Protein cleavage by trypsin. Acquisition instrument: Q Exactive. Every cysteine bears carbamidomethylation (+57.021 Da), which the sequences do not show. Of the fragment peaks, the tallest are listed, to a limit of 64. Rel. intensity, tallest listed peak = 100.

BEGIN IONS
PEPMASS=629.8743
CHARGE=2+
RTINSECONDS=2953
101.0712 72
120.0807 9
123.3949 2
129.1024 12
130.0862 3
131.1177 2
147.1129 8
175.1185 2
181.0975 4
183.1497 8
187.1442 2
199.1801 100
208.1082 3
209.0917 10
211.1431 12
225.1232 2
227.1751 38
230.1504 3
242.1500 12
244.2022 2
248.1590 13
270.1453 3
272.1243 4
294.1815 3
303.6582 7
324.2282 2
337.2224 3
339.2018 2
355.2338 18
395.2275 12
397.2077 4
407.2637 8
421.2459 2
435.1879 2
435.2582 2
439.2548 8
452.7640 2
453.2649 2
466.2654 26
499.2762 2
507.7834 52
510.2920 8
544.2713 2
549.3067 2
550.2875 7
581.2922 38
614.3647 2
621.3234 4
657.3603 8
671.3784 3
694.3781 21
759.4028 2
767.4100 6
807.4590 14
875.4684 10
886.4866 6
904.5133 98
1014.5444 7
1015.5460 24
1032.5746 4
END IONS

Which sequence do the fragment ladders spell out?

At charge 2+, a precursor m/z of 629.8743 gives a neutral mass of 1257.734 Da.

Start at 19.018 (water plus a proton) and follow the y series from the C-terminus:
y1 147.1129: +128.0951 = K
y2 248.1590: +101.0461 = T
y3 395.2275: +147.0685 = F
y4 466.2654: +71.0379 = A
y5 581.2922: +115.0268 = D
y6 694.3781: +113.0859 = L/I
y7 807.4590: +113.0809 = L/I
y8 904.5133: +97.0543 = P
y9 1032.5746: +128.0613 = Q
End of the y ladder to MH+: 226.17 = a gap consistent with L/I + L/I

b ladder from the N-terminus, baseline proton = 1.007:
b2 227.1751: +226.1678 = a gap consistent with L/I + L/I
b3 355.2338: +128.0587 = Q

Putting the steps together: {226.1678}QPLLDAFTK. This is not a full sequence. Mass does not tell L from I, so L stands for either.

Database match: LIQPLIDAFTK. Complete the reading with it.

226.1678 Da is LI, whose residues add up to 226.168.
Peptide mass: 1257.733 Da (calculated).

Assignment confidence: very strong
Annotation:
199.1801  a2
904.5133  y8
101.0712  Q immonium
507.7834  y9-H2O²⁺
227.1751  b2
581.2922  y5
466.2654  y4
1015.5460  y9-NH3
694.3781  y6
355.2338  b3
807.4590  y7
248.1590  y2
395.2275  y3
242.1500  int(IQ)
129.1024  y1-H2O
211.1431  int(PL)
120.0807  F immonium
657.3603  int(PLIDAF)
439.2548  int(PLID)
510.2920  int(PLIDA)
183.1497  int(PL-CO)
147.1129  y1
1032.5746  y9
337.2224  b3-H2O
130.0862  y1-NH3
230.1504  y2-H2O
324.2282  int(PLI)
435.1879  int(DAFT)
339.2018  int(IQP)
435.2582  b4-NH3
453.2649  y8²⁺ M+1
452.7640  y8²⁺